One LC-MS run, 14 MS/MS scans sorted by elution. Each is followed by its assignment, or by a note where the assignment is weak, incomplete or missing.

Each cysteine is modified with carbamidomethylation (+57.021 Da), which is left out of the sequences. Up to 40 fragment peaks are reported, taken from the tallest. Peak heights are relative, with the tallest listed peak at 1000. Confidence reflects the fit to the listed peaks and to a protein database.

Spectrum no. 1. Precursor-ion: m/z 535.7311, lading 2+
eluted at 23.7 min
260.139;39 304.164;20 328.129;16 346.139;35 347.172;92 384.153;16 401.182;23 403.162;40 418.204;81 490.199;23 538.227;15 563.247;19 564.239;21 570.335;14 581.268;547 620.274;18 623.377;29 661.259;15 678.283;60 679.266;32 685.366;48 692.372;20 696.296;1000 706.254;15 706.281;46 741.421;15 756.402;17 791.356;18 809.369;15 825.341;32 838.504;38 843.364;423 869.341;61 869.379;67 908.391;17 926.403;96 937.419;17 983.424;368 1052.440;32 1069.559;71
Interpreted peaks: 304.164 [y(2)+ +ER]; 418.204 [y(3)+ +N]; 581.268 [y(4)+ +Y]; 696.296 [y(5)+ +D]; 843.364 [y(6)+ +F]; 926.403 [y(7)+ +T[Dehydrated]]; 983.424 [y(8)+ +G]; 490.199 [b(5)+]; 401.182 [y(3)-NH3+]; 564.239 [y(4)-NH3+]; 678.283 [y(5)-H2O+]; 679.266 [y(5)-NH3+]; 908.391 [y(7)-H2O+]; 328.129 [T[Dehydrated]FD-H2O internal]; 346.139 [T[Dehydrated]FD internal]; 403.162 [GT[Dehydrated]FD internal]
Suggested sequence: SGT[Dehydrated]FDYNER (confidence 90%)

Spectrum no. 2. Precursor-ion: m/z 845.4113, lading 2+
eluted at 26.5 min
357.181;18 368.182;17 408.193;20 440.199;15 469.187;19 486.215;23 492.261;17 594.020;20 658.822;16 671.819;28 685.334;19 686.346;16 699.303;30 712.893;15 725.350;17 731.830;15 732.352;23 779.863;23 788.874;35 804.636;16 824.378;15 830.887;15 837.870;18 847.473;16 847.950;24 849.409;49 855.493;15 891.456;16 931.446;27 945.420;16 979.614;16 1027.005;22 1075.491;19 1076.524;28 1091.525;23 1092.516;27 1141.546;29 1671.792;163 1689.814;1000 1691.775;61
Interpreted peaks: 849.409 [y(7)+]; 1091.525 [y(9)+ +NQ]; 788.874 [y(13)++]; 357.181 [b(3)+ +LNE]; 486.215 [b(4)+ +E]; 658.822 [y(11)-NH3++]; 779.863 [y(13)-H2O++]; 469.187 [b(4)-NH3+]; 824.378 [b(7)-NH3+]
Suggested sequence: LNEEINQMQ[Deamidated]DKAQK (confidence 30%) / LNEEINQMQDKAQ[Deamidated]K (confidence 25%)
Positional isomers that this scan does not fully resolve.

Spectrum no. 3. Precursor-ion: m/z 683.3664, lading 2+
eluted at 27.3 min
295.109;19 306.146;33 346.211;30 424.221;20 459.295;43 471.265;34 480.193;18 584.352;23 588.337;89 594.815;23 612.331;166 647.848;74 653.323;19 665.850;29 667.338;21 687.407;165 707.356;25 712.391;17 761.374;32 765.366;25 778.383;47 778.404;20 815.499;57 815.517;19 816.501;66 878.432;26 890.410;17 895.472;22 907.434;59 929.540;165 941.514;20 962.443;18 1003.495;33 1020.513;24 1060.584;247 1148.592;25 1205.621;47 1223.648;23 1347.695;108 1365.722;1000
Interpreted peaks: 346.211 [y(3)+ +QAK]; 459.295 [y(4)+ +L]; 588.337 [y(5)+ +E]; 687.407 [y(6)+ +V]; 815.499 [y(7)+ +K]; 929.540 [y(8)+ +N]; 1060.584 [y(9)+ +M]; 1223.648 [y(10)+ +Y]; 612.331 [y(10)++]; 647.848 [y(11)++ +A]; 306.146 [b(3)+ +AAY]; 778.383 [b(7)+]; 907.434 [b(8)+ +E]; 1020.513 [b(9)+ +L]; 1148.592 [b(10)+ +Q]; 1205.621 [y(10)-H2O+]; 761.374 [b(7)-NH3+]; 890.410 [b(8)-NH3+]; 1003.495 [b(9)-NH3+]; 1365.722 [parent+]; 480.193 [AYMN internal]
Suggested sequence: AAYMNKVELQAK (confidence 99%)

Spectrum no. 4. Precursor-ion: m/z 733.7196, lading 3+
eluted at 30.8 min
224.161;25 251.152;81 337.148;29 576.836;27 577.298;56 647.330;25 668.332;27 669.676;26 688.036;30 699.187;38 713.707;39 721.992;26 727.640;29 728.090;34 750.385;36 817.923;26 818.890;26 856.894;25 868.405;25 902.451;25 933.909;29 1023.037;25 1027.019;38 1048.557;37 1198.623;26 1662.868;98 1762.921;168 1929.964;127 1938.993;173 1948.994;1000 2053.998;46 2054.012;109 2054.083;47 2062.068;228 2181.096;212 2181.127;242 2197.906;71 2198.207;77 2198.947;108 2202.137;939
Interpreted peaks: 750.385 [y(6)+]; 1762.921 [y(15)+]; 1948.994 [y(16)+ +W]; 2062.068 [y(17)+ +I]; 688.036 [y(17)+++]; 251.152 [b(2)+ +HI]; 868.405 [b(7)+]; 1662.868 [b(14)+]; 1938.993 [b(16)+ +FE]; 1027.019 [b(17)++ +N]; 1023.037 [y(17)-NH3++]
Suggested sequence: HIWTENSKRPTVNVFENK (confidence 85%)

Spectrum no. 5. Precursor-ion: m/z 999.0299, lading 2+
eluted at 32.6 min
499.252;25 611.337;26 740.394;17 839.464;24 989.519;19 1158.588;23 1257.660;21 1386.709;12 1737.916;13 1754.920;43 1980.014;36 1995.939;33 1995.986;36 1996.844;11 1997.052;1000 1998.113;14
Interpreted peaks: 1158.588 [y(10)+]; 1257.660 [y(11)+ +V]; 1754.920 [y(15)+]; 499.252 [b(4)+]; 740.394 [b(6)+ +IQ]; 839.464 [b(7)+ +V]; 1997.052 [parent+]
Suggested sequence: LQ[Deamidated]QQIQVGNDWTNKPVK (confidence 65%) / IQ[Deamidated]QQIQVGNDWTNKPVK (confidence 15%)
These differ only by I and L, which have the same mass.

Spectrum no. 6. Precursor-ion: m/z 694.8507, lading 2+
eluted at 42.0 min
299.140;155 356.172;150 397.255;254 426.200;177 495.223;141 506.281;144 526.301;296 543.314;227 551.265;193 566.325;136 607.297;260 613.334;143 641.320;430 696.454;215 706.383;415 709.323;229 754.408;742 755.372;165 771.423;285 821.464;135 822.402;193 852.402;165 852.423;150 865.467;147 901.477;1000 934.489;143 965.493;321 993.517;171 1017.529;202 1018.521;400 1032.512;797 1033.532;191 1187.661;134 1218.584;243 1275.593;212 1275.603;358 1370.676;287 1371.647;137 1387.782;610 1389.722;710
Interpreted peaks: 852.423 [y(8)+]; 965.493 [y(9)+ +I]; 993.517 [b(10)+]; 1032.512 [b(11)-H2O+]
Suggested sequence: GFAFIAGIDTGYR picked at isotope +1 (confidence 45%)

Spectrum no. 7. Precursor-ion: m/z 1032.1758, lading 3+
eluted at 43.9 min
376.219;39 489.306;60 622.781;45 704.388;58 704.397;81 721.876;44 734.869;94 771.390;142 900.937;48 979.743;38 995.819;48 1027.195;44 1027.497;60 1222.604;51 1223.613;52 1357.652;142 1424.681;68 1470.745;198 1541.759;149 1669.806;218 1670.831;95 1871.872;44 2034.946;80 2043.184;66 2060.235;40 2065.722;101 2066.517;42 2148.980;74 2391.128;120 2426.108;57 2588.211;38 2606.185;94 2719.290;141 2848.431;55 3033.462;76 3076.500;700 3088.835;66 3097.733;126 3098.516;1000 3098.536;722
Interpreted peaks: 376.219 [y(3)+ +QTK]; 489.306 [y(4)+ +L]; 704.397 [y(6)+ +SQ]; 1223.613 [y(10)+]; 1424.681 [y(12)+ +NS]; 622.781 [b(11)++]; 1357.652 [b(12)+ +I]; 1470.745 [b(13)+ +L]; 1541.759 [b(14)+ +A]; 771.390 [b(14)++]; 1670.831 [b(15)+ +Q[Deamidated]]; 1871.872 [b(17)+ +NS]; 2034.946 [b(18)+ +Y]; 2148.980 [b(19)+ +N]; 2391.128 [b(21)+ +EL]; 2606.185 [b(23)+ +SQ]; 2719.290 [b(24)+ +L]; 2588.211 [b(23)-H2O+]
Suggested sequence: HTHKVDGNPEEILAQ[Deamidated]NSYNELSQLQTK (confidence 70%) / HTHKVDGNPEEILAQNSYNELSQLQTK picked at isotope +1 (confidence 15%) / HTHKVDGNPEEILAQN[Deamidated]SYNELSQLQTK (confidence 5%)

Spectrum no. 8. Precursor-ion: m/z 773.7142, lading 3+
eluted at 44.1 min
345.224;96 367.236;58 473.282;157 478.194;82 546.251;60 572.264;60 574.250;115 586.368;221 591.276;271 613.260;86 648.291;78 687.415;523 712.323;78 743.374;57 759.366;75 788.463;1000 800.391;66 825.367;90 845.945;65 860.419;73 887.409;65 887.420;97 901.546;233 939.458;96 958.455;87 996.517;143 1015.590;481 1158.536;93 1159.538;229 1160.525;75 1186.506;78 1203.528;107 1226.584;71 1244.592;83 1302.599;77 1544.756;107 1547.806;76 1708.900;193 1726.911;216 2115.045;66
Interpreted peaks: 345.224 [y(3)+ +GIR]; 473.282 [y(4)+ +Q]; 586.368 [y(5)+ +I]; 687.415 [y(6)+ +T]; 788.463 [y(7)+ +T]; 901.546 [y(8)+ +L]; 1015.590 [y(9)+ +N]; 591.276 [b(5)+]; 759.366 [b(7)+ +PA]; 860.419 [b(8)+ +T]; 574.250 [b(5)-NH3+]; 1186.506 [b(12)-H2O+]; 478.194 [AYNE internal]
Suggested sequence: IAYNEPATN[Deamidated]GDGVNLTTIQGIR picked at isotope +1 (confidence 85%)

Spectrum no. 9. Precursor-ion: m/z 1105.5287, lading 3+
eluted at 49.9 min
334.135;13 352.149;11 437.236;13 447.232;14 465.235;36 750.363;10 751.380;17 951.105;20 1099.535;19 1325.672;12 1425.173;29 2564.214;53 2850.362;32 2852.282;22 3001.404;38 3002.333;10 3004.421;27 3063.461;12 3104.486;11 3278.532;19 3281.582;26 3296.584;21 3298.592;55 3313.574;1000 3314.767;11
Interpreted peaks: 2564.214 [y(23)+]; 1425.173 [y(26)++ +PTS]; 3063.461 [y(28)+ +TL]; 352.149 [b(3)+ +YST]; 465.235 [b(4)+ +L]; 750.363 [b(7)+ +PTS]; 334.135 [b(3)-H2O+]; 437.236 [a(4)+]; 3313.574 [parent+]
Suggested sequence: YSTLPTSPCGTFTYGQVEDYTINIASSGKR picked at isotope +1 (confidence 60%)

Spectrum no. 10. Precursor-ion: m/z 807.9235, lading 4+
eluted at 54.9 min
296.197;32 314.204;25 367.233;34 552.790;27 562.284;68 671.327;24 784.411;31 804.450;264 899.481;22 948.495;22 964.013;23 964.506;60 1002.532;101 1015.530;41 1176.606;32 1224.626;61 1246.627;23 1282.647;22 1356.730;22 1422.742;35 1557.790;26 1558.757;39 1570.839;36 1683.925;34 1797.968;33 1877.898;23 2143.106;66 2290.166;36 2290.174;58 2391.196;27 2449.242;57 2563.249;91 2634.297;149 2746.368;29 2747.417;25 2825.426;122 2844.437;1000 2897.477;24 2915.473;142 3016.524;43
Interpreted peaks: 562.284 [y(6)+]; 1356.730 [y(12)+]; 1570.839 [y(14)+ +TL]; 1683.925 [y(15)+ +L]; 964.506 [y(17)++ +Q[Deamidated]D]; 2143.106 [y(19)+ +NT]; 2290.166 [y(20)+ +F]; 2391.196 [y(21)+ +T]; 1224.626 [y(22)++ +G]; 2563.249 [y(23)+ +N[Deamidated]]; 2634.297 [y(24)+ +A]; 2747.417 [y(25)+ +L]; 2844.437 [y(26)+ +P]; 1422.742 [y(26)++]; 2915.473 [y(27)+ +A]; 3016.524 [y(28)+ +T]; 314.204 [b(3)+ +LVT]; 2897.477 [y(27)-H2O+]; 296.197 [b(3)-H2O+]; 367.233 [b(4)-H2O+]
Suggested sequence: LVTAPLAN[Deamidated]GTFNTQ[Deamidated]DLTLFKDYKLPSSSGK (confidence 50%) / LVTAPLAN[Deamidated]GTFN[Deamidated]TQDLTLFKDYKLPSSSGK (confidence 45%)
Positional isomers that this scan does not fully resolve.

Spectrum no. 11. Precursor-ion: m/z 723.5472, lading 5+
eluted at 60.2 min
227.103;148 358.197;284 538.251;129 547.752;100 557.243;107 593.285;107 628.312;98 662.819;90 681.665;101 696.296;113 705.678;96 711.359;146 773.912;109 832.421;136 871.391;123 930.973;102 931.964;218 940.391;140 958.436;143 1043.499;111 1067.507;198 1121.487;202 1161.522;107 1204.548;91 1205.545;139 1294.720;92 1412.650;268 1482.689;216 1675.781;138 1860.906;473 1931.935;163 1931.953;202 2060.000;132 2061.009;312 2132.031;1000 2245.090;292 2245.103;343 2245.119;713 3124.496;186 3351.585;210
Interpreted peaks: 358.197 [y(3)+ +PEL]; 1860.906 [y(15)+]; 930.973 [y(15)++]; 1931.953 [y(16)+ +A]; 2061.009 [y(17)+ +E]; 2132.031 [y(18)+ +A]; 711.359 [y(18)+++]; 2245.119 [y(19)+ +L]; 3351.585 [y(28)+]; 628.312 [b(5)+]; 871.391 [b(7)+ +NE]; 958.436 [b(8)+ +S]; 1121.487 [b(9)+ +Y]; 1482.689 [b(12)+ +TFL]; 1043.499 [b(26)+++]; 1161.522 [b(29)+++ +KPE]; 1204.548 [b(10)-H2O+]; 227.103 [PE internal]
Suggested sequence: YVDLHNESYTFLAEAGEEHDRFEIVYKPEL (confidence 90%)

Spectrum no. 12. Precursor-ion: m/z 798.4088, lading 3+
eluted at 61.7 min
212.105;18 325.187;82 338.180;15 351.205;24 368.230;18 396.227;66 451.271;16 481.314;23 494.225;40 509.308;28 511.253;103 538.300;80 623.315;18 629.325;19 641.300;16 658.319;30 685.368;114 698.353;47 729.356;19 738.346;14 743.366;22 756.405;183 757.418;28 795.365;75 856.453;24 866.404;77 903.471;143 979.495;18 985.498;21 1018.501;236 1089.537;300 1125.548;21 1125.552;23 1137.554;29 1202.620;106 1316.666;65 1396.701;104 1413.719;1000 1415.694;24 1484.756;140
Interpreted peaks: 623.315 [y(5)+]; 738.346 [y(6)+ +N[Deamidated]]; 795.365 [y(7)+ +G]; 866.404 [y(8)+ +A]; 979.495 [y(9)+ +L]; 1137.554 [y(11)+ +GT]; 743.366 [b(9)+]; 856.453 [b(10)+ +L]; 985.498 [b(11)+ +E]; 338.180 [b(4)-H2O+]; 1125.552 [b(13)-H2O+]; 1396.701 [b(16)-H2O+]
Suggested sequence: QLGGSATAGLEASLGTLAGN[Deamidated]FDSVR (confidence 90%)

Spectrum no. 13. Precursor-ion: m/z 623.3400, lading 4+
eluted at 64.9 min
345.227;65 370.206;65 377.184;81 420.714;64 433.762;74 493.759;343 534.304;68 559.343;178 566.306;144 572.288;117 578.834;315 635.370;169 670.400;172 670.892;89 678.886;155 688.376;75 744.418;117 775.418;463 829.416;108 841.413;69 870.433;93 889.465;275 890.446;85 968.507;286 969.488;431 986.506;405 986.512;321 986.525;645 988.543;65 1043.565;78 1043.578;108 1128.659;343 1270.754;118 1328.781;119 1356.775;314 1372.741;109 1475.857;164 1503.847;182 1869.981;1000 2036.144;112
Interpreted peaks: 559.343 [y(5)+]; 688.376 [y(6)+ +E]; 775.418 [y(7)+ +S]; 889.465 [y(8)+ +N]; 986.512 [y(9)+ +P]; 493.759 [y(9)++]; 1043.578 [b(10)+]; 578.834 [b(11)++ +I]; 635.370 [b(12)++ +I]; 1356.775 [b(13)+ +S]; 678.886 [b(13)++]; 1503.847 [b(14)+ +F]; 534.304 [b(15)+++ +P]; 968.507 [y(9)-H2O+]; 969.488 [y(9)-NH3+]; 1328.781 [a(13)+]
Suggested sequence: KLAASEKSEVIISFPNSEGILEK picked at isotope +1 (confidence 90%)

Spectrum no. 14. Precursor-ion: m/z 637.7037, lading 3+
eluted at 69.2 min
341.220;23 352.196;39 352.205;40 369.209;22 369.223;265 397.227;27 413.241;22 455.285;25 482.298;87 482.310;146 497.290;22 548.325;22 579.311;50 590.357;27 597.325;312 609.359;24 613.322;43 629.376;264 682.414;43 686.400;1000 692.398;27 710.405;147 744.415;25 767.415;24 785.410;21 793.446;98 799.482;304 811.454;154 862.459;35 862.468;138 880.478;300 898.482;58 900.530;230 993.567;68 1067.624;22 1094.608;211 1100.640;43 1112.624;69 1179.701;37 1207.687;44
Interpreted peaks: 369.223 [y(3)+ +PPR]; 482.310 [y(4)+ +L]; 629.376 [y(5)+ +F]; 686.400 [y(6)+ +G]; 799.482 [y(7)+ +L]; 900.530 [y(8)+ +T]; 1100.640 [y(10)+ +SL]; 369.209 [b(4)+]; 482.298 [b(5)+ +L]; 597.325 [b(6)+ +D]; 710.405 [b(7)+ +L]; 811.454 [b(8)+ +T]; 898.482 [b(9)+ +S]; 1112.624 [b(11)+ +LT]; 352.196 [y(3)-NH3+]; 579.311 [b(6)-H2O+]; 692.398 [b(7)-H2O+]; 793.446 [b(8)-H2O+]; 880.478 [b(9)-H2O+]; 993.567 [b(10)-H2O+]; 1094.608 [b(11)-H2O+]; 1207.687 [b(12)-H2O+]; 341.220 [a(4)+]; 682.414 [a(7)+]; 413.241 [ALLD internal]; 455.285 [LLDL internal]
Suggested sequence: PSALLDLTSLTLGFLPPR (confidence 80%) / PSAILDLTSLTLGFLPPR (confidence 15%)
These differ only by I and L, which have the same mass.

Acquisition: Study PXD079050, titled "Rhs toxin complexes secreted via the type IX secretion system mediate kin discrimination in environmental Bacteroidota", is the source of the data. The origin of the sample is Chryseobacterium nematophagum. Recorded for this sample: material: culture supernatant (secreted proteins); genotype: wild type; time: overnight culture; extract: TCA precipitation. Peptides were produced with trypsin as the protease. MS used: timsTOF HT.